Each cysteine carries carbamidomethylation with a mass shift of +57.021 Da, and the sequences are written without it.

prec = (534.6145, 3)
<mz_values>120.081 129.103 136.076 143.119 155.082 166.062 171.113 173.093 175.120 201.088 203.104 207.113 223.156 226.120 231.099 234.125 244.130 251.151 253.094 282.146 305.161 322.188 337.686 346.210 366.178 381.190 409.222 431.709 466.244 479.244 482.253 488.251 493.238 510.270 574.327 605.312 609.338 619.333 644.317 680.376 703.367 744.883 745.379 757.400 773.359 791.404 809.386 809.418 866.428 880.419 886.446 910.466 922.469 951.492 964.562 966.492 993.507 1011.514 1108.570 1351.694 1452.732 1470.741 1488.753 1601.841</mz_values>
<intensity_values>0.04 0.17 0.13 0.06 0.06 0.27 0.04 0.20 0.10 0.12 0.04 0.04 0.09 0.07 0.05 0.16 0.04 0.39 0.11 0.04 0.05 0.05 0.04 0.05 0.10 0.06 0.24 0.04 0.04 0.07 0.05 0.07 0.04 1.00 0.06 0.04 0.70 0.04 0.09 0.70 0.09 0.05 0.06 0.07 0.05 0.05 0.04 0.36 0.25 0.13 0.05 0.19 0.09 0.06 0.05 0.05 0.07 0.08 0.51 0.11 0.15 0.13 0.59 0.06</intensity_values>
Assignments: 175.12 y1, 322.19 y2, 409.22 y3, 510.27 y4, 609.34 y5, 680.38 y6, 809.42 y7, 910.47 y8, 1011.51 y9, 1108.57 y10, 1351.69 y12, 1488.75 y13, 744.88 y13++, 251.15 b2, 366.18 b3, 922.47 b8, 993.51 b9, 305.16 y2-NH3, 493.24 y4-NH3, 791.40 y7-H2O, 1470.74 y13-H2O, 337.69 b6-H2O++, 488.25 b9-H2O++, 223.16 a2, 1601.84 precursor, 143.12 int(AV-CO), 171.11 int(AV), 173.09 int(EA-CO), 201.09 int(EA), 203.10 int(TT), 231.10 int(TE), 244.13 int(DK), 253.09 int(HD), 381.19 int(HDK), 120.08 immonium F, 745.38 y13++ iso1
Candidate peptides:
1. IHDKPTTEAVTSFR, 0.99
Molecular formula: C70H112N20O23
Monoisotopic mass: 1600.8209 Da
Precursor mass error: +0.5 ppm
Explained intensity: 73%
Backbone bonds with an ion: 13 of 13
Protein: Ribonuclease R (rnr, A0A7H8U9V1)
Residues: 485-498
Species: Enterobacter cloacae
Precursor neutral mass: 1600.822 Da
Order not shown by the fragments: none

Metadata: The biological source of the sample is Enterobacter cloacae. Conditions of this sample: strain: ATCC 23355; material: cell lysate; extract: streptavidin enrichment of click-labelled proteins. The protease here was trypsin. MS used: Q Exactive Plus. Multiply charged fragments may be listed at their singly charged m/z, since the data were charge-deconvoluted.